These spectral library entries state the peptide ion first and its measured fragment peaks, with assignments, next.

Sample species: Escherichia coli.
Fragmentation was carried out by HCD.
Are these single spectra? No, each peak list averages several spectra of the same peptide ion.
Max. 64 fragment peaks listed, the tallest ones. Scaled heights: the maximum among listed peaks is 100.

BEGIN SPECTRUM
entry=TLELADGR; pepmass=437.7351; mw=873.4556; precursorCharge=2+
# m/z (Th) | RelativeIntensity | annotation
120.081 | 5 | 
129.066 | 2 | 
129.102 | 6 | 
130.086 | 2 | 
131.082 | 4 | 
136.076 | 3 | 
141.066 | 2 | 
142.123 | 4 | 
143.118 | 6 | 
147.113 | 3 | 
156.077 | 2 | 
157.134 | 19 | LA-CO internal
158.093 | 8 | y1-NH3
159.077 | 5 | 
169.134 | 4 | 
171.113 | 2 | 
173.129 | 2 | 
175.119 | 19 | y1
185.129 | 12 | LA internal
185.165 | 3 | 
187.145 | 100 | a2
197.129 | 5 | b2-H2O
201.124 | 3 | 
212.104 | 2 | 
213.160 | 2 | 
215.115 | 3 | y2-NH3
215.139 | 25 | b2
232.141 | 43 | y2
240.135 | 2 | 
254.149 | 4 | 
258.144 | 3 | 
271.176 | 2 | 
272.161 | 2 | 
288.202 | 3 | 
301.191 | 2 | 
302.507 | 2 | 
325.188 | 2 | 
330.139 | 2 | y3-NH3
333.177 | 4 | 
344.181 | 2 | b3
347.167 | 4 | y3
375.237 | 2 | 
404.233 | 2 | 
410.287 | 2 | 
415.233 | 2 | 
418.204 | 9 | y4
432.257 | 19 | 
448.202 | 3 | 
531.299 | 19 | 
532.313 | 6 | 
561.292 | 3 | 
589.363 | 1 | 
602.362 | 7 | 
642.319 | 8 | y6-H2O
650.362 | 2 | 
660.333 | 37 | y6
689.395 | 34 | 
699.385 | 2 | 
704.391 | 2 | 
742.419 | 2 | 
760.438 | 11 | 
761.432 | 7 | 
762.390 | 2 | 
773.419 | 2 | y7
END SPECTRUM
Probability correct: 99%

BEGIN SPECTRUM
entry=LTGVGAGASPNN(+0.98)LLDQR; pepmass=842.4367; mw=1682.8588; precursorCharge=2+
# m/z (Th) | RelativeIntensity | annotation
120.081 | 4 | 
129.102 | 6 | 
133.043 | 3 | 
136.076 | 6 | 
147.113 | 3 | 
158.092 | 3 | y1-NH3
159.091 | 5 | 
167.081 | 2 | 
169.098 | 2 | 
171.112 | 2 | 
175.119 | 13 | y1
187.143 | 3 | a2
197.128 | 3 | b2-H2O
214.117 | 5 | GVG internal
215.138 | 5 | b2
218.736 | 5 | 
218.758 | 4 | 
243.078 | 2 | 
254.149 | 7 | b3-H2O
255.145 | 5 | 
262.149 | 5 | 
268.092 | 4 | 
272.172 | 100 | 
274.086 | 2 | 
282.180 | 2 | 
286.105 | 7 | 
286.138 | 2 | y2-NH3
296.125 | 8 | 
302.696 | 5 | 
303.178 | 15 | y2
311.171 | 3 | 
312.227 | 3 | 
313.189 | 7 | 
314.133 | 4 | 
343.233 | 3 | 
412.254 | 3 | 
426.269 | 5 | 
462.263 | 4 | 
481.274 | 3 | b6-H2O
492.255 | 4 | 
525.336 | 5 | 
550.266 | 2 | 
575.333 | 3 | 
644.377 | 9 | y5
705.343 | 4 | 
727.409 | 3 | 
759.391 | 2 | y6
789.465 | 2 | 
821.379 | 2 | 
824.425 | 2 | 
904.489 | 2 | 
950.422 | 2 | 
970.499 | 8 | y8
1030.509 | 2 | 
1057.518 | 4 | y9
1079.461 | 3 | 
1080.462 | 3 | 
1179.528 | 2 | 
1185.576 | 5 | y11
1239.696 | 2 | 
1256.606 | 3 | y12
1266.567 | 5 | 
1313.631 | 3 | y13
1314.612 | 2 | 
END SPECTRUM
Probability correct: 90%
Not ruled out: LTGVGAGASPN(+0.98)NLLDQR (prob. 5%)

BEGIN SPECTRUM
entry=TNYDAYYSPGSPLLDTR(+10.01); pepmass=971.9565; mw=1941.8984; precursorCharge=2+
# m/z (Th) | RelativeIntensity | annotation
90.095 | 19 | 
91.054 | 7 | 
101.071 | 12 | 
110.071 | 27 | 
120.081 | 47 | 
129.066 | 13 | 
129.102 | 37 | 
130.065 | 9 | 
130.086 | 8 | 
136.075 | 59 | immonium Y
137.116 | 17 | 
141.102 | 9 | 
147.112 | 10 | 
155.081 | 9 | 
159.091 | 39 | 
169.097 | 9 | 
169.133 | 7 | 
171.112 | 8 | 
175.118 | 10 | 
181.097 | 14 | 
183.149 | 12 | 
185.092 | 11 | 
185.127 | 24 | y1
197.128 | 9 | 
199.107 | 8 | 
201.123 | 10 | 
209.092 | 8 | 
211.143 | 14 | 
212.102 | 11 | 
213.086 | 28 | 
216.097 | 33 | b2
219.149 | 12 | 
226.118 | 11 | 
231.112 | 18 | 
242.148 | 8 | 
244.128 | 8 | 
250.118 | 7 | 
261.155 | 18 | 
270.108 | 10 | 
278.112 | 10 | 
279.097 | 14 | 
280.165 | 7 | 
284.123 | 9 | 
286.174 | 100 | y2
334.139 | 14 | 
371.172 | 8 | 
373.223 | 10 | 
393.139 | 7 | NYD internal
399.165 | 11 | 
417.176 | 11 | 
436.300 | 11 | 
447.233 | 18 | 
514.190 | 7 | 
516.244 | 18 | 
659.313 | 28 | 
724.421 | 12 | y6
730.351 | 7 | 
819.394 | 17 | 
890.433 | 12 | 
965.527 | 45 | y9
994.412 | 8 | 
1052.560 | 27 | y10
1215.622 | 21 | y11
1378.685 | 8 | y12
END SPECTRUM
Probability correct: 99%

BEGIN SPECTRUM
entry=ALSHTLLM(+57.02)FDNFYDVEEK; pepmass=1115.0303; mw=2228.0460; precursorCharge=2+
# m/z (Th) | RelativeIntensity | annotation
90.095 | 26 | 
91.054 | 24 | 
101.071 | 17 | 
102.055 | 19 | immonium E
110.071 | 95 | immonium H
119.049 | 10 | 
120.081 | 82 | immonium F
129.102 | 79 | y1-H2O
130.086 | 44 | y1-NH3
136.075 | 100 | immonium Y
137.116 | 20 | 
141.102 | 10 | 
147.112 | 44 | y1
157.133 | 34 | a2
159.091 | 14 | 
169.133 | 12 | 
181.097 | 12 | 
185.127 | 36 | b2
187.107 | 15 | 
197.103 | 19 | SH-CO internal
197.128 | 20 | TL-H2O internal
201.123 | 16 | LS internal
213.087 | 12 | 
215.139 | 12 | TL internal
225.098 | 37 | SH internal
229.118 | 18 | VE internal
233.127 | 14 | 
234.122 | 10 | 
239.113 | 21 | HT internal
240.133 | 28 | 
258.144 | 69 | y2-H2O
259.091 | 10 | EE internal
261.124 | 10 | 
276.155 | 41 | y2
279.097 | 12 | YD internal
308.135 | 21 | SHT-H2O internal
326.145 | 22 | SHT internal
343.196 | 12 | 
369.176 | 10 | 
381.225 | 13 | a4
387.186 | 67 | y3-H2O
391.208 | 10 | b4-H2O
405.197 | 17 | y3
409.218 | 15 | b4
460.183 | 11 | 
492.256 | 30 | b5-H2O
504.265 | 26 | y4
510.266 | 30 | b5
541.786 | 10 | 
553.332 | 22 | 
598.307 | 24 | 
605.340 | 17 | b6-H2O
619.294 | 13 | y5
623.351 | 15 | b6
681.388 | 10 | 
782.356 | 10 | y6
819.473 | 14 | 
869.471 | 12 | 
897.461 | 15 | 
1011.492 | 13 | 
1081.564 | 14 | 
1195.611 | 16 | 
1620.764 | 10 | 
1621.769 | 14 | 
END SPECTRUM
Probability correct: 98%

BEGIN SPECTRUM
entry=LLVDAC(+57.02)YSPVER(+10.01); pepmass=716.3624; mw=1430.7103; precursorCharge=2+
# m/z (Th) | RelativeIntensity | annotation
90.095 | 7 | 
92.564 | 5 | 
110.071 | 36 | 
120.081 | 5 | 
120.095 | 4 | 
122.084 | 3 | 
129.102 | 5 | 
133.043 | 14 | immonium C(cam)
136.075 | 15 | immonium Y
137.116 | 8 | 
155.126 | 3 | 
157.097 | 3 | SP-CO internal
159.076 | 4 | DA-CO internal
167.103 | 5 | 
169.097 | 5 | 
169.133 | 11 | PV-CO internal
175.118 | 3 | 
178.133 | 13 | 
185.092 | 5 | SP internal
185.127 | 44 | y1
185.164 | 11 | LV-CO internal
187.071 | 5 | DA internal
187.107 | 6 | VD-CO internal
197.128 | 9 | PV internal
199.180 | 100 | a2
201.123 | 4 | 
213.159 | 5 | LV internal
215.102 | 17 | VD internal
223.155 | 28 | 
227.102 | 5 | 
227.175 | 55 | b2
232.074 | 7 | AC(+57.02) internal
233.129 | 3 | 
242.158 | 11 | 
251.150 | 13 | 
256.092 | 4 | 
278.135 | 6 | 
284.159 | 3 | SPV internal
286.139 | 12 | VDA internal
296.106 | 6 | C(+57.02)Y-CO internal
296.145 | 7 | 
300.154 | 7 | 
314.134 | 5 | 
314.169 | 5 | y2
324.100 | 4 | C(+57.02)Y internal
326.170 | 7 | PVE internal
328.186 | 8 | LVD internal
346.223 | 13 | 
347.101 | 10 | DAC(+57.02) internal
399.223 | 4 | LVDA internal
411.132 | 5 | C(+57.02)YS internal
413.238 | 4 | y3
447.260 | 4 | 
468.253 | 14 | 
492.266 | 20 | 
510.290 | 27 | y4
579.300 | 7 | 
597.322 | 33 | y5
742.368 | 3 | y6-H2O
760.384 | 35 | y6
920.414 | 29 | y7
991.452 | 43 | y8
1106.478 | 41 | y9
1205.546 | 19 | y10
END SPECTRUM
Probability correct: 99%